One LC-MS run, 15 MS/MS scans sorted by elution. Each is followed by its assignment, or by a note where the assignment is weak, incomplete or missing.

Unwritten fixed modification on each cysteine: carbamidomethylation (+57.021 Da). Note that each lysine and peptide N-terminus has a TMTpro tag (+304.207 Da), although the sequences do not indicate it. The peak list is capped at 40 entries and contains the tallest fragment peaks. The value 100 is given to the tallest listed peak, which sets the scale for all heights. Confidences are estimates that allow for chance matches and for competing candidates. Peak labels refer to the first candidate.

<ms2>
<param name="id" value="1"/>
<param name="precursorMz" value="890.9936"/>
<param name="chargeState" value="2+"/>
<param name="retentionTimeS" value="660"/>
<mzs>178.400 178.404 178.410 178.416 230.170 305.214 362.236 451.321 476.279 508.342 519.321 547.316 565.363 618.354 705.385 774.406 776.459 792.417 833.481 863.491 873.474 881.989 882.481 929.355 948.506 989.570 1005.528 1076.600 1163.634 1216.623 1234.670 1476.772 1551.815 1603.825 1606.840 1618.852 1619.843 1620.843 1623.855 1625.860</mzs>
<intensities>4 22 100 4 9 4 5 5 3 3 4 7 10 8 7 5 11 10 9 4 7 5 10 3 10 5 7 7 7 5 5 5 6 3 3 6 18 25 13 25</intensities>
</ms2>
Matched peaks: y1 451.32, y2 508.34, y3 565.36, y5 776.46, y6 833.48, y8 989.57, y9 1076.60, y10 1163.63, y11 1234.67, b1 362.24, b3 476.28, b4 547.32, b5 618.35, b6 705.39, b7 792.42, b9 948.51, b10 1005.53, b12 1216.62, b7-H2O 774.41, b8-H2O 873.47, a4 519.32, p-H2O(2+) 881.99, p-NH3(2+) 882.48, whole tag 305.21
Shortlist:
- GGGAASSVGGPNGGK, probability 99%
PTMs: only the fixed ones | Theoretical neutral mass: 1779.9725 Da | Intensity explained: 39%

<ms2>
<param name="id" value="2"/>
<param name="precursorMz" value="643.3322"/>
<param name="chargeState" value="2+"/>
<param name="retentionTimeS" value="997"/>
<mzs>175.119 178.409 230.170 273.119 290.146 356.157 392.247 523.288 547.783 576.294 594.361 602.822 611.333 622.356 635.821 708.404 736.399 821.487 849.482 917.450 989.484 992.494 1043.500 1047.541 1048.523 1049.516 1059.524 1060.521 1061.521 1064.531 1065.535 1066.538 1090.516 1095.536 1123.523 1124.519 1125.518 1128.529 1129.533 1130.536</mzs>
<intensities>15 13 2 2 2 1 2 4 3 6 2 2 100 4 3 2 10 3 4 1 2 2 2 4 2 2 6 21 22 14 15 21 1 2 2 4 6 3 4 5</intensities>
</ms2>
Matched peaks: y1 175.12, y2 290.15, b1 392.25, b2 523.29, b3 622.36, b4 736.40, b5 849.48, y2-NH3 273.12, b7-CH4SO 1047.54, a3 594.36, a4 708.40, a5 821.49, p-CH4SO(2+) 611.33
Shortlist:
- SMVNLM[+15.9949]DR, probability 90%
PTMs: oxidation on M6 | Theoretical neutral mass: 1284.6491 Da | Intensity explained: 48%

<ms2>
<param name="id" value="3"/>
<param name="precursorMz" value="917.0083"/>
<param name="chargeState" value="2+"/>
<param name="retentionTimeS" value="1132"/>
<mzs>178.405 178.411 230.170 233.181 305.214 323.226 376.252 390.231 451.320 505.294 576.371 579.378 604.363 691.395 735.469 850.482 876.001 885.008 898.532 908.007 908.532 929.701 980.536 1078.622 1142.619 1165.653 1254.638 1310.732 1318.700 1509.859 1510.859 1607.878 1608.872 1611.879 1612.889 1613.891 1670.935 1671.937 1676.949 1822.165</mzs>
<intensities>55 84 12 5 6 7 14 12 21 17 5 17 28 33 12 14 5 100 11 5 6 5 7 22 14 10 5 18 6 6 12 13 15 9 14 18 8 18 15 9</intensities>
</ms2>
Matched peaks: y1 451.32, y2 579.38, y4 735.47, y5 898.53, y7 1142.62, b1 376.25, b2 505.29, b3 604.36, b4 691.40, b9 1254.64, y7-CH4SO 1078.62, y8-CH4SO 1165.65, b10-CH4SO 1318.70, a3 576.37, p-CH4SO(2+) 885.01, p-H2O(2+) 908.01, whole tag 305.21
Shortlist:
- AEVSPM[+15.9949]YGVQK, probability 99%
PTMs: oxidation on M6 | Theoretical neutral mass: 1831.9999 Da | Intensity explained: 47%

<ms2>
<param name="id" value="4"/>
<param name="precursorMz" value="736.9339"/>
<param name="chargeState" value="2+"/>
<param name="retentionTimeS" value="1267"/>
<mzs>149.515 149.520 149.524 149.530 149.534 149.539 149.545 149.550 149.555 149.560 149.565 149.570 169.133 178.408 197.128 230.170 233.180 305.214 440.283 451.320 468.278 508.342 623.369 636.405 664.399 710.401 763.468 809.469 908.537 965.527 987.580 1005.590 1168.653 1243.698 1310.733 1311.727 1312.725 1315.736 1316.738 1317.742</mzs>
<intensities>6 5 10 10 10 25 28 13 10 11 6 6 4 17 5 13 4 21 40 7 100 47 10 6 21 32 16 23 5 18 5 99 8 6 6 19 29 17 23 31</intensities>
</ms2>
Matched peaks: y1 451.32, y2 508.34, y3 623.37, y4 710.40, y5 809.47, y6 908.54, y7 1005.59, b1 468.28, b3 664.40, b4 763.47, b6 965.53, y7-H2O 987.58, a1 440.28, a3 636.41, int PV-CO 169.13, int PV 197.13, whole tag 305.21
Shortlist:
- YPVVSDGK, probability 99%
PTMs: only the fixed ones | Theoretical neutral mass: 1471.8532 Da | Intensity explained: 59%

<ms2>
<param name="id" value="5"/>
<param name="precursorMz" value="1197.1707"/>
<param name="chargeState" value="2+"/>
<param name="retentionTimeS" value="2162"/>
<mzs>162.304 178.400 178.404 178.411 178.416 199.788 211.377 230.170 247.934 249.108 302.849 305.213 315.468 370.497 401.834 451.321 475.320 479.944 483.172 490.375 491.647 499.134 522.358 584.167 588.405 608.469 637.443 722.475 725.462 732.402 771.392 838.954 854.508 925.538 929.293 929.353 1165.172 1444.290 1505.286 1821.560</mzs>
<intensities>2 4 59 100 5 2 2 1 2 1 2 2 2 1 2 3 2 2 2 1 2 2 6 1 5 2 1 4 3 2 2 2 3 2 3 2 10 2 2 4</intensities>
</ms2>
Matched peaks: y1 451.32, y2 522.36, y4 722.48, b2 475.32, b3 588.41, b4 725.46, b5 854.51, b6 925.54, b11-NH3(2+) 771.39, p-CH4SO(2+) 1165.17, whole tag 305.21
Shortlist:
- VAIHEAM[+15.9949]EQQTISIAK, probability 90%
PTMs: oxidation on M7 | Theoretical neutral mass: 2392.3281 Da | Intensity explained: 16%

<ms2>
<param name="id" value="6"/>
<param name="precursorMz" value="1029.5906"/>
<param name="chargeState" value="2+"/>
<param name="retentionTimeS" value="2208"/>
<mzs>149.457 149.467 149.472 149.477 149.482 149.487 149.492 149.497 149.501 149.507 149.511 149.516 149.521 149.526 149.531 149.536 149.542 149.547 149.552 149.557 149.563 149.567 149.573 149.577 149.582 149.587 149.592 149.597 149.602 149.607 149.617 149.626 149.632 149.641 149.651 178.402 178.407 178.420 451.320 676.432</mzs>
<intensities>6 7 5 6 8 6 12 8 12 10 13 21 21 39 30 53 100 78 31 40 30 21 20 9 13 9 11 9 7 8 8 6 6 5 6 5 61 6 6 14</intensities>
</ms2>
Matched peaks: y1 451.32, y3 676.43
Shortlist:
- TTETQVFVATPQK, probability 60%

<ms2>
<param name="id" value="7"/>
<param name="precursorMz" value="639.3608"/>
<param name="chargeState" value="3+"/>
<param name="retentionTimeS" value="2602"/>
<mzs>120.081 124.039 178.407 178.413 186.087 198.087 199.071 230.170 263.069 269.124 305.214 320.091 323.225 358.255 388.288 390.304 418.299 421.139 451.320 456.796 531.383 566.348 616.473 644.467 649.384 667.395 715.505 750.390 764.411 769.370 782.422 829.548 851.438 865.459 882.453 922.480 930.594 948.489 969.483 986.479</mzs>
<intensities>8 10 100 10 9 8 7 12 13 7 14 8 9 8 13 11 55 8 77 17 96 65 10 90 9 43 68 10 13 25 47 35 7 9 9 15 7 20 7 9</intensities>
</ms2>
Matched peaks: y1 451.32, y2 566.35, y3 667.40, y4 782.42, y6 986.48, b1 418.30, b2 531.38, b3 644.47, b4 715.51, b5 829.55, b6 930.59, y3-H2O 649.38, y4-H2O 764.41, y5-CH4SO 865.46, y6-CH4SO 922.48, a1 390.30, a3 616.47, int AN 186.09, int M[+15.9949]D 263.07, int GM[+15.9949]D 320.09, int TGM[+15.9949]D 421.14, whole tag 305.21
Shortlist:
- ILIANTGM[+15.9949]DTDK, probability 99%
PTMs: oxidation on M8 | Theoretical neutral mass: 1915.0582 Da | Intensity explained: 71%

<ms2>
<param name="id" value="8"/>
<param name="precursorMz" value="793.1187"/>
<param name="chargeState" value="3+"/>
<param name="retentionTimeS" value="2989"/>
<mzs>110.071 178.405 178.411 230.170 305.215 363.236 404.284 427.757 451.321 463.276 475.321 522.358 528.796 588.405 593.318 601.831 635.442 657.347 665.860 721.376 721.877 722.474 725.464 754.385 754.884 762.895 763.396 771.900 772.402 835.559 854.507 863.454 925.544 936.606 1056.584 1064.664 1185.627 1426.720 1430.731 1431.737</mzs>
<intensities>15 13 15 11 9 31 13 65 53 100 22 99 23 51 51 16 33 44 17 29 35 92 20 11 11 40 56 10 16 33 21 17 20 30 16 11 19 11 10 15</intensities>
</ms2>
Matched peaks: y1 451.32, y2 522.36, y3 635.44, y4 722.47, y5 835.56, y6 936.61, y7 1064.66, b1 404.28, b2 475.32, b3 588.41, b4 725.46, b4(2+) 363.24, b5 854.51, b5(2+) 427.76, b6 925.54, b6(2+) 463.28, b7 1056.58, b7(2+) 528.80, b8 1185.63, b8(2+) 593.32, b9(2+) 657.35, b10(2+) 721.38, b11(2+) 771.90, b11-H2O(2+) 762.90, imm. H 110.07, whole tag 305.22, b10(2+) isotope 721.88, b11-H2O(2+) isotope 763.40, b11(2+) isotope 772.40
Shortlist:
- VAIHEAMEQQTISIAK, probability 99%
PTMs: only the fixed ones | Theoretical neutral mass: 2376.3332 Da | Intensity explained: 88%

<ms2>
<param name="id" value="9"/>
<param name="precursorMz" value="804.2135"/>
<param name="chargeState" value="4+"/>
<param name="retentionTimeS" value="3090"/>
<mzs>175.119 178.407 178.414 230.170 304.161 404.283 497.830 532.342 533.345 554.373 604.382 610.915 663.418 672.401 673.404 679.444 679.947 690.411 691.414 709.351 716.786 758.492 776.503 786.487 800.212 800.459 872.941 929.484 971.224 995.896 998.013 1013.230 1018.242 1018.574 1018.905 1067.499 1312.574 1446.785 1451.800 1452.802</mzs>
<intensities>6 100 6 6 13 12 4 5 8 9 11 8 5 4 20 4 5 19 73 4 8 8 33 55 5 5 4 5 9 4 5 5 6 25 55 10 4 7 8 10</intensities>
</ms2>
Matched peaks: y1 175.12, y2 304.16, y5 709.35, y8 1067.50, b4(2+) 497.83, b5(2+) 554.37, b6(2+) 610.92, b7(2+) 679.44, b7(2+) isotope 679.95
Shortlist:
- GTKVILHLKEDQTEYLEER, probability 90%
PTMs: only the fixed ones | Theoretical neutral mass: 3212.8227 Da | Intensity explained: 11%

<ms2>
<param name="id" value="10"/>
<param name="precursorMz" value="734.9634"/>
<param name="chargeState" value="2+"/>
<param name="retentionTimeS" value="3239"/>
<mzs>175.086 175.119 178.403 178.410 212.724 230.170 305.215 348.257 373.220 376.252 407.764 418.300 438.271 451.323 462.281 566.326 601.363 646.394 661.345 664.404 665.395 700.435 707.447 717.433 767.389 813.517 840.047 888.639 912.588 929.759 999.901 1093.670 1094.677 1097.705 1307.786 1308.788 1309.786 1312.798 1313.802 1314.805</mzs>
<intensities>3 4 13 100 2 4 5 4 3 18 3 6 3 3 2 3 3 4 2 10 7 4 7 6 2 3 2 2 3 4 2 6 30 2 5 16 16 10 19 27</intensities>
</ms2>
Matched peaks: y1 175.12, y3 373.22, y10 1093.67, b1 376.25, b3 601.36, b4 700.44, b5 813.52, b6 912.59, a1 348.26, whole tag 305.22
Shortlist:
- APQVLVLAPTR, probability 90%
PTMs: only the fixed ones | Theoretical neutral mass: 1467.9098 Da | Intensity explained: 14%

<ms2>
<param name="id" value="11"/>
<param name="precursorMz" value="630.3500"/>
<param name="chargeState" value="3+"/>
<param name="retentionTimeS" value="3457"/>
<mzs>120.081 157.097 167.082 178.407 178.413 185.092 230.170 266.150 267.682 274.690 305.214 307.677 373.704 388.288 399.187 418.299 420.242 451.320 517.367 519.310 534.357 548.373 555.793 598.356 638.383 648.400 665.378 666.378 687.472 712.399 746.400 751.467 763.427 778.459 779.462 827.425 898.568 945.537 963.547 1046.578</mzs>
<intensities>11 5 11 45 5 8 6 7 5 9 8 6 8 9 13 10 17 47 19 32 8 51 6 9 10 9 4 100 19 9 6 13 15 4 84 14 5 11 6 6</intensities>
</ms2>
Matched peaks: y1 451.32, y2 598.36, y3 712.40, y4 827.43, y7(2+) 555.79, b1 420.24, b2 519.31, b3 666.38, b4 779.46, b6 963.55, y2-CH4SO 534.36, y3-CH4SO 648.40, y4-CH4SO 763.43, y7-CH4SO 1046.58, b6-H2O 945.54, a3 638.38, a4 751.47, int PS-CO 157.10, int PS-H2O 167.08, int PS 185.09, int PSVD 399.19, imm. F 120.08, whole tag 305.21
Shortlist:
- DVFLPSVDNM[+15.9949]K, probability 99%
PTMs: oxidation on M10 | Theoretical neutral mass: 1888.0261 Da | Intensity explained: 68%

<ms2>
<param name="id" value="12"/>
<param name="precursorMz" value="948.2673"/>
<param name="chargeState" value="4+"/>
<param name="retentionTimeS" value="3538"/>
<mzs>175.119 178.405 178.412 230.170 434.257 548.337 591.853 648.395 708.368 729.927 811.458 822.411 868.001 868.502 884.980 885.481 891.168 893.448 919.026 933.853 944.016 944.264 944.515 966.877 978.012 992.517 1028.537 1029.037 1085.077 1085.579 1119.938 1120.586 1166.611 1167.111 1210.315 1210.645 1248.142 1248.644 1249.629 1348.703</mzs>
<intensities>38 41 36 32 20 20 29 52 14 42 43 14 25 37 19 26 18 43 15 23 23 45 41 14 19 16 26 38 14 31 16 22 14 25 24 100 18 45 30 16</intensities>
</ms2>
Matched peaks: y1 175.12, y6 708.37, y7 822.41, y8 893.45, y9 992.52, y10 1120.59, y11 1249.63, y13(2+) 884.98, y15(2+) 978.01, y16(2+) 1028.54, y17(2+) 1085.08, y18(2+) 1166.61, y19(2+) 1248.14, b1 434.26, b4(2+) 548.34, b5(2+) 591.85, b6(2+) 648.40, b7(2+) 729.93, b8(2+) 811.46, b9(2+) 868.00, p-NH3(4+) 944.02, b9(2+) isotope 868.50, y13(2+) isotope 885.48, p-NH3(4+) isotope 944.26, p-NH3(4+) 2nd isotope 944.52, y16(2+) isotope 1029.04, y17(2+) isotope 1085.58, y18(2+) isotope 1167.11, y19(2+) isotope 1248.64
Shortlist:
- ETQKSIYYITGESKEQVANSAFVER, probability 99%
PTMs: only the fixed ones | Theoretical neutral mass: 3789.0407 Da | Intensity explained: 71%

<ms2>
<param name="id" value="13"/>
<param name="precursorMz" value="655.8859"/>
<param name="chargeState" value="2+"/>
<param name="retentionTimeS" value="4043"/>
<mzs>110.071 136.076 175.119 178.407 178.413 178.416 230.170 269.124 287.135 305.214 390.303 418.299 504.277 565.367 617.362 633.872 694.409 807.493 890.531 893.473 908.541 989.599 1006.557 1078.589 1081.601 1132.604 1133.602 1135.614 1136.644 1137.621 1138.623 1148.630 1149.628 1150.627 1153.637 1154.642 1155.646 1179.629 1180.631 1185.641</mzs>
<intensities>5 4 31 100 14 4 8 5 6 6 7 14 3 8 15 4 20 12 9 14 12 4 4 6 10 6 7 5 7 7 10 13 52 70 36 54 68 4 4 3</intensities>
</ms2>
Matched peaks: y1 175.12, y4 504.28, y5 617.36, y7 893.47, b1 418.30, b2 565.37, b3 694.41, b4 807.49, b5 908.54, b7 1136.64, y2-NH3 287.14, b5-H2O 890.53, b6-H2O 989.60, a1 390.30, whole tag 305.21
Shortlist:
- LFELTVER, probability 99%
PTMs: only the fixed ones | Theoretical neutral mass: 1309.7566 Da | Intensity explained: 25%

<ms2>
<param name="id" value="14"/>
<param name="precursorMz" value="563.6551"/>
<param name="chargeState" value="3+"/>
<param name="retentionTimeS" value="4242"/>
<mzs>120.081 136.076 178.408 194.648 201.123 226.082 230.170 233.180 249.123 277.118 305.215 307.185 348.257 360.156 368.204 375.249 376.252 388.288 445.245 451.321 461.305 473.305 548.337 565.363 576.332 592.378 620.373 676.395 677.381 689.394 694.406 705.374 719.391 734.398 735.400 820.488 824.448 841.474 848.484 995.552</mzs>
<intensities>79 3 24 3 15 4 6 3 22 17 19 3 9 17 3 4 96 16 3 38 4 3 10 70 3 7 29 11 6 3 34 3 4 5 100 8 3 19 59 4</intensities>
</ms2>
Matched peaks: y1 451.32, y2 565.36, y3 694.41, y4 841.47, b1 376.25, b2 473.31, b3 620.37, b4 735.40, b5 848.48, b6 995.55, y2-NH3 548.34, y3-H2O 676.40, y3-NH3 677.38, y4-NH3 824.45, a1 348.26, a3 592.38, a5 820.49, int FE-CO 249.12, int FE 277.12, int PFD 360.16, imm. F 120.08, whole tag 305.22
Shortlist:
- APFDLFENK, probability 99%
PTMs: only the fixed ones | Theoretical neutral mass: 1687.9431 Da | Intensity explained: 86%

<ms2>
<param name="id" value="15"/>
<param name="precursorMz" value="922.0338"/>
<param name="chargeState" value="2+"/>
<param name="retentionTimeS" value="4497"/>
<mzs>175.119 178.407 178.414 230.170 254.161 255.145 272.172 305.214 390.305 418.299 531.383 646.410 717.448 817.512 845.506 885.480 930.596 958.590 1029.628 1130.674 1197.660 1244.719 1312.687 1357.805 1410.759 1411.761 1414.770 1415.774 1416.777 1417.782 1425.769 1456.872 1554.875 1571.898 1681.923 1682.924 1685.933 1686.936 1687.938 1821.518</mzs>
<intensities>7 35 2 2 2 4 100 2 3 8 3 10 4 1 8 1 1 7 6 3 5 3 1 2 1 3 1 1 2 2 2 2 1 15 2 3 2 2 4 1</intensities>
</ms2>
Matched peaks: y1 175.12, y2 272.17, y9 885.48, y12 1197.66, y13 1312.69, y14 1425.77, b1 418.30, b2 531.38, b3 646.41, b4 717.45, b5 845.51, b6 958.59, b7 1029.63, b8 1130.67, b10 1244.72, b11 1357.81, b12 1456.87, b13 1571.90, y2-H2O 254.16, y2-NH3 255.15, b13-NH3 1554.88, a1 390.31, a5 817.51, a6 930.60, whole tag 305.21
Shortlist:
- LLDAQLATGGIVDPR, probability 99%
PTMs: only the fixed ones | Theoretical neutral mass: 1842.0536 Da | Intensity explained: 76%

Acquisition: The specimen is from Homo sapiens. Experimental condition: strain: HCT116; material: cell lysate; extract: soluble fraction after 48-58 °C heat gradient; multiplexed treatments: water control, O-acetyl-ADP-ribose, ADP-ribose, nicotinamide, NAD, AMP (1 mM each). Protease: trypsin. Mass spectrometer Orbitrap Fusion Lumos, fragmentation HCD.